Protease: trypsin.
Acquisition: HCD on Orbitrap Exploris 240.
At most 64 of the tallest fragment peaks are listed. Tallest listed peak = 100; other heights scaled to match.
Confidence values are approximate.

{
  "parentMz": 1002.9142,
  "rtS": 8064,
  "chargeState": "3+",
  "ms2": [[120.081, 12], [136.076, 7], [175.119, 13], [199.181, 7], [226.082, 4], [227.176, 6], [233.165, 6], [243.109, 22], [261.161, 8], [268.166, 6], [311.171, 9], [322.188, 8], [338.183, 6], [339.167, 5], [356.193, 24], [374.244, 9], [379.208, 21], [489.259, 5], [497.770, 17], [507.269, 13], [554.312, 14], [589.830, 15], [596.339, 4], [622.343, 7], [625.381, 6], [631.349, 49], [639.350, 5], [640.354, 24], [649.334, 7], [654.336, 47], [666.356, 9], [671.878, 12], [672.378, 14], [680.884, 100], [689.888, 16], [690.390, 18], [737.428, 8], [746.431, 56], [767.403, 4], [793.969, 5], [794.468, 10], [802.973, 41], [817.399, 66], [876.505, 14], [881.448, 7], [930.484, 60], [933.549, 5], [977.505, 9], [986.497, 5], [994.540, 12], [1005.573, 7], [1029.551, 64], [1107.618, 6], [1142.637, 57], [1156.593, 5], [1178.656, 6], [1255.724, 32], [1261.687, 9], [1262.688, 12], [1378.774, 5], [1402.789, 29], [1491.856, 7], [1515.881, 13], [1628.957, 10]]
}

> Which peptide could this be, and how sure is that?
#1 QNLPNVTNLLATVLIFLIVIYFQGFR (very strong)

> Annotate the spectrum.
120.081 is F immonium | 136.076 is Y immonium | 175.119 is y1 | 199.181 is int. LL-CO | 226.082 is b2-NH3 | 227.176 is int. LL | 233.165 is int. IF-CO | 243.109 is b2 | 261.161 is int. IF | 311.171 is int. PNV | 322.188 is y2 | 338.183 is b3-H2O | 339.167 is b3-NH3 | 356.193 is b3 | 374.244 is int. LIF | 379.208 is y3 | 489.259 is y4-H2O | 507.269 is y4 | 639.350 is int. PNVTNL | 649.334 is b6-NH3 | 654.336 is y5 | 666.356 is b6 | 767.403 is b7 | 817.399 is y6 | 881.448 is b8 | 930.484 is y7 | 977.505 is b9-NH3 | 994.540 is b9 | 1029.551 is y8 | 1107.618 is b10 | 1142.637 is y9 | 1178.656 is b11 | 1255.724 is y10 | 1261.687 is b12-H2O | 1262.688 is b12-H2O 13C | 1378.774 is b13 | 1402.789 is y11 | 1491.856 is b14 | 1515.881 is y12 | 1628.957 is y13

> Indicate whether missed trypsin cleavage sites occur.
There are none.